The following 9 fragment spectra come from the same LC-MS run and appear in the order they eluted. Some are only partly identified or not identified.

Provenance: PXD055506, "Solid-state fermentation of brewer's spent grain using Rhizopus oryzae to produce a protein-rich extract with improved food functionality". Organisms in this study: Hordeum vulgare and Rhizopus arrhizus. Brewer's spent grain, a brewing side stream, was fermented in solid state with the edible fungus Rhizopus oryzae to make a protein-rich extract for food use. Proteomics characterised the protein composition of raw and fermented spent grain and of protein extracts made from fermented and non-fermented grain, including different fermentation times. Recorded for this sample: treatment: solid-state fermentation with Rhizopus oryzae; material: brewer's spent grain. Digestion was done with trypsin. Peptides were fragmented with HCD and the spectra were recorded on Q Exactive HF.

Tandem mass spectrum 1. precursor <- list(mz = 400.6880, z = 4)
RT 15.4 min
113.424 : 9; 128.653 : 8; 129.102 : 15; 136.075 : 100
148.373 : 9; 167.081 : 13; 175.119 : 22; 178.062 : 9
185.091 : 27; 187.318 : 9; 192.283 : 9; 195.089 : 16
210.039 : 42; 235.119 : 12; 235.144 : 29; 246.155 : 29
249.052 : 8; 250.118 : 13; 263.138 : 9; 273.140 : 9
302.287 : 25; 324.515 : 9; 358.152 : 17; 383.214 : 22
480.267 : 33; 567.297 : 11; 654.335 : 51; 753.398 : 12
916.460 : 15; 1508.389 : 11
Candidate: DPNYGHYVSSPHAR [99%]
Elemental formula: C70H98N22O22
Calculated mass: 1598.7226 Da
From protein: Probable non-specific lipid-transfer protein (LTP2, P20145)
Fragment ions: 136.08 Imm-Y | 654.34 y6 | 480.27 y4 | 246.16 y2 | 235.14 internal YV-28 | 185.09 a2 | 383.21 y3 | 175.12 y1 | 358.15 internal YGH | 195.09 internal GH | 916.46 y8 | 753.40 y7 | 235.12 internal PH | 567.30 y5 | 263.14 internal YV

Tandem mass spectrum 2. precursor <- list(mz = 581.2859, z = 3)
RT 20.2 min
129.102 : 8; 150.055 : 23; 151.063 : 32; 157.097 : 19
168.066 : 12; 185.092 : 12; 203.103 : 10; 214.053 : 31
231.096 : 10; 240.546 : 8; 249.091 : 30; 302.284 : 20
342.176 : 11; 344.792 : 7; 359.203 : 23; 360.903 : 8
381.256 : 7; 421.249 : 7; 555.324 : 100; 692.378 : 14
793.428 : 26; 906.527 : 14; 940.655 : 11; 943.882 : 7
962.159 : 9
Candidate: TM(+15.99)TEEEVITHPVPSR [90%]
Elemental formula: C73H120N20O27S
Calculated mass: 1740.8353 Da
From protein: Acetyl-coenzyme A synthetase (G6F64_005532, A0A9P6XAL9)
Fragment ions: 555.32 y5 | 249.09 b2 | 793.43 y7 | 359.20 y3 | 692.38 y6 | 906.53 y8 | 185.09 b2-64 | 342.18 y3-17 | 231.10 internal TE | 203.10 internal TE-28

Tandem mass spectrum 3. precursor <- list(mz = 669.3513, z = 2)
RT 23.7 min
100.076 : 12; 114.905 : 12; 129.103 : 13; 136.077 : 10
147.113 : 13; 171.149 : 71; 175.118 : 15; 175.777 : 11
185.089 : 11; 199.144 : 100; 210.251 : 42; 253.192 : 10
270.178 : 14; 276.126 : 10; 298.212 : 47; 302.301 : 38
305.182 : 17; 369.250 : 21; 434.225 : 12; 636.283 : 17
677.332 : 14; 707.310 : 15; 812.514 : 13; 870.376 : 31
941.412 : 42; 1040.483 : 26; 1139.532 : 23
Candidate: VVVVAYASDEASK [99%]
Elemental formula: C59H96N14O21
Calculated mass: 1336.6874 Da
Fragment ions: 199.14 b2 | 171.15 a2 | 298.21 b3 | 941.41 y9 | 870.38 y8 | 1040.48 y10 | 369.25 internal VVVA | 636.28 y6 | 305.18 y3 | 707.31 y7 | 129.10 y1-18 | 147.11 y1 | 434.23 y4 | 136.08 Imm-Y

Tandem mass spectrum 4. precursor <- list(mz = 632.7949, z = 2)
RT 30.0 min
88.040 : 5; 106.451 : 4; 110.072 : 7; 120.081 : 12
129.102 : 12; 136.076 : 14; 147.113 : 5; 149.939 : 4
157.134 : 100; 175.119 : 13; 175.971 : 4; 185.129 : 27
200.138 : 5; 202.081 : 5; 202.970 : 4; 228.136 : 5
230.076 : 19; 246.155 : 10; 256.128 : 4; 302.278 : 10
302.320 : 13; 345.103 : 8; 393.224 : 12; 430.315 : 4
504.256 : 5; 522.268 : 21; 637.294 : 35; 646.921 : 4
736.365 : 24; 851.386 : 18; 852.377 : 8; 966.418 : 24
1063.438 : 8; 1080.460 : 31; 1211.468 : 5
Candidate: ALNDDVDEFAR [99%]
Elemental formula: C53H81N15O21
Calculated mass: 1263.5731 Da
Fragment ions: 157.13 a2 | 637.29 y5 | 1080.46 y9 | 185.13 b2 | 736.37 y6 | 966.42 y8 | 522.27 y4 | 230.08 internal ND | 851.39 y7 | 175.12 y1 | 393.22 y3 | 120.08 Imm-F | 246.16 y2 | 1063.44 y9-17 | 345.10 internal NDD | 504.26 y4-18 | 88.04 Imm-D | 200.14 internal LN-28 | 202.08 internal ND-28 | 228.14 internal LN

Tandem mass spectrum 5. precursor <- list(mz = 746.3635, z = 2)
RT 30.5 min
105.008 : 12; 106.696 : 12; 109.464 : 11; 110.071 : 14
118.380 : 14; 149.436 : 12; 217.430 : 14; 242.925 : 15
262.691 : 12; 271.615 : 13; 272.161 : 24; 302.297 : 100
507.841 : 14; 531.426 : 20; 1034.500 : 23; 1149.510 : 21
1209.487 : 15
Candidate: SALADGNTWNSLSR [60%] or something else [40%]
Fragment ions: 272.16 b3 | 1034.50 y9 | 1149.51 y10

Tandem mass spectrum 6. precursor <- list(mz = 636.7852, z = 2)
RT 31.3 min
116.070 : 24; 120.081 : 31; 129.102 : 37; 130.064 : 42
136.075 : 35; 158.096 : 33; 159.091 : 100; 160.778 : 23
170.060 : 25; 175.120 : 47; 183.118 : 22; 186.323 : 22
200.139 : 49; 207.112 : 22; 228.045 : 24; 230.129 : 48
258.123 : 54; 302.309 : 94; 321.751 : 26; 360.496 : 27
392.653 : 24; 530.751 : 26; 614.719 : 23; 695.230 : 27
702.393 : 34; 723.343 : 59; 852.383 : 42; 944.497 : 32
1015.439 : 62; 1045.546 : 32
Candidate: WAYETFGNER [90%]
Elemental formula: C58H77N15O18
Calculated mass: 1271.5571 Da
Fragment ions: 159.09 Imm-W | 1015.44 y8 | 723.34 y6 | 258.12 b2 | 230.13 a2 | 175.12 y1 | 852.38 y7 | 136.08 Imm-Y | 120.08 Imm-F

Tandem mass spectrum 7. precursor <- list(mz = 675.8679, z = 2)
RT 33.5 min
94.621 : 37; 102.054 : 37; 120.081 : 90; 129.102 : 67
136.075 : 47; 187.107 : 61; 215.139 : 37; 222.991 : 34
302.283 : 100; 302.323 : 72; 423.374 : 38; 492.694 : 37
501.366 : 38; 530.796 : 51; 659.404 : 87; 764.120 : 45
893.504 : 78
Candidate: VSGDVSFGSGVVLK [60%] or something else [40%]
Fragment ions: 120.08 Imm-F | 659.40 y7 | 893.50 y9 | 129.10 y1-18 | 187.11 b2

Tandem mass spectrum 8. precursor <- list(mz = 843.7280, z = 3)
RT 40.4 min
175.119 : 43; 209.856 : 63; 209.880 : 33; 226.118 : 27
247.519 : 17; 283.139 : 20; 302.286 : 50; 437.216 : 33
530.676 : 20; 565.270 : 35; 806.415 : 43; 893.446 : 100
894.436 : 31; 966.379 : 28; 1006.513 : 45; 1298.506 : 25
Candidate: LGDPHDDDTFQGPQISQLQFDR [90%]
Elemental formula: C109H161N31O39
Calculated mass: 2528.1568 Da
Fragment ions: 893.45 y7 | 1006.51 y8 | 175.12 y1 | 806.42 y6 | 565.27 y4 | 437.22 y3 | 966.38 b9 | 226.12 internal PQ | 1298.51 b12 | 283.14 y4^2

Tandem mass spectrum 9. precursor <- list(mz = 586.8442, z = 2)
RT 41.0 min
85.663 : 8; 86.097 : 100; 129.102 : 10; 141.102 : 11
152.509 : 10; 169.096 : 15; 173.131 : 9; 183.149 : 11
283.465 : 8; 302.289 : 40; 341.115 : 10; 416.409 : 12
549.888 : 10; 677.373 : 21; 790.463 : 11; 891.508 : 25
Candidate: APITLFGLQGR [90%]
Elemental formula: C54H89N15O14
Calculated mass: 1171.6713 Da
From protein: ATP synthase subunit 5, mitochondrial (G6F51_011788, A0A9P6XYY4)
Fragment ions: 86.10 Imm-L/I | 891.51 y8 | 677.37 y6 | 169.10 b2 | 141.10 a2 | 790.46 y7